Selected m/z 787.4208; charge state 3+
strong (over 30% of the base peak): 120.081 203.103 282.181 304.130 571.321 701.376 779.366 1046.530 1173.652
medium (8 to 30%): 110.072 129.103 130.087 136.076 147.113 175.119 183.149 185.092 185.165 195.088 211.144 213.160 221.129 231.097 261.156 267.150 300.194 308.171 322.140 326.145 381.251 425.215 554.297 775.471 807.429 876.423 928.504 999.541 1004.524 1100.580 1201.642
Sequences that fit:
1. GHLAADVDPLGITTANLPQLGMR 99%
Modified residues: none | Chemical formula: C102H170N30O32S | Calculated mass: 2359.2318 Da | Explained intensity: 30% | Precursor neutral mass: 2359.241 Da
What each peak is: y6 at 701.38, b11 at 1046.53, b8 at 779.37, y8 at 928.50, b2 at 195.09, y9 at 999.54, y10 at 1100.58, y1 at 175.12, H immonium at 110.07, b9 at 876.42, y11 at 1201.64, b3 at 308.17, int(PLGI) at 381.25

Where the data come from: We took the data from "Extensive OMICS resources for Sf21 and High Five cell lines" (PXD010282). Species listed for the study: Spodoptera frugiperda and Trichoplusia ni. Conditions of this sample: strain: Sf21; material: cells; extract: tryptic peptides, high pH reversed-phase prefractionated; method: MaxQuant Andromeda peak list, HCD FTMS. The enzyme used for digestion was trypsin. Fragment peaks have been charge-reduced to 1+ wherever their charge could be determined.